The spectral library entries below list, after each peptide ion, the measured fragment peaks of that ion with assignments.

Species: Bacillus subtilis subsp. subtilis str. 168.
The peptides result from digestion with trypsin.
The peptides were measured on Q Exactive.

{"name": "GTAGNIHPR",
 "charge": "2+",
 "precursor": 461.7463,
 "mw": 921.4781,
 "peak_mz": [110.072, 112.087, 113.071, 125.401, 126.055, 128.070, 128.418, 129.102, 130.086, 131.081, 138.055, 141.066, 143.083, 144.065, 147.113, 158.092, 159.077, 167.055, 167.082, 168.065, 172.108, 173.092, 175.119, 184.107, 186.123, 187.109, 190.119, 196.779, 199.585, 200.140, 204.086, 204.134, 205.959, 211.111, 211.138, 212.103, 217.273, 218.149, 232.140, 233.143, 243.110, 248.160, 259.140, 272.171, 275.209, 276.164, 287.137, 328.204, 339.888, 359.028, 409.232, 426.211, 443.264, 444.223, 515.243, 522.315, 636.358, 649.341, 693.375, 729.922, 764.417],
 "intensity": [138, 131, 125, 55, 250, 98, 50, 991, 211, 272, 999, 245, 52, 184, 486, 156, 232, 53, 50, 131, 168, 112, 731, 81, 157, 83, 177, 48, 50, 48, 144, 364, 48, 272, 63, 150, 46, 67, 275, 293, 83, 158, 318, 776, 82, 131, 120, 84, 56, 540, 347, 58, 110, 202, 85, 90, 103, 59, 339, 48, 560],
 "annotation": ["immonium H", "immonium R-NH3", "", "", "", "", "", "", "", "a2+", "", "b2-H2O+", "", "", "", "y1-NH3+", "b2+", "", "", "", "", "", "y1+", "", "", "", "", "", "", "", "", "", "", "", "", "b3-H2O+", "", "", "", "", "int. AGN", "", "a4+", "y2+", "", "", "b4+", "", "", "", "y3+", "", "", "", "", "y4+", "y5+", "", "y6+", "", "y7+"]}
Match confidence: 0.99

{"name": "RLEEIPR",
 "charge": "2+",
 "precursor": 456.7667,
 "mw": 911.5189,
 "peak_mz": [112.087, 123.053, 129.103, 140.082, 163.740, 175.119, 178.049, 211.987, 234.145, 255.145, 342.458, 385.257, 528.275, 641.361, 756.428, 912.528],
 "intensity": [100, 88, 371, 92, 82, 288, 89, 510, 96, 313, 102, 152, 189, 257, 193, 999],
 "annotation": ["immonium R-NH3", "", "", "", "", "y1+", "", "", "", "y2-NH3+", "", "y3+", "b4+", "b5+", "y6+", "precursor+"]}
Match confidence: 0.99

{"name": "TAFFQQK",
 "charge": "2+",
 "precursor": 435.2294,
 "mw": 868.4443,
 "peak_mz": [101.071, 109.024, 110.071, 112.791, 120.081, 120.609, 128.141, 129.102, 145.097, 147.113, 173.092, 175.119, 186.903, 187.144, 211.501, 211.529, 215.116, 215.138, 257.159, 258.145, 275.170, 276.136, 385.218, 386.204, 403.224, 550.298, 556.032, 697.365],
 "intensity": [210, 51, 76, 47, 530, 43, 49, 163, 999, 167, 204, 55, 50, 169, 335, 60, 50, 61, 54, 62, 102, 100, 54, 112, 117, 160, 59, 170],
 "annotation": ["immonium Q", "", "", "", "immonium F", "", "", "y1-H2O+", "a2+", "y1+", "b2+", "", "", "", "", "", "", "", "y2-H2O+", "y2-NH3+", "y2+", "int. FQ", "y3-H2O+", "y3-NH3+", "y3+", "y4+", "", "y5+"]}
Match confidence: 0.99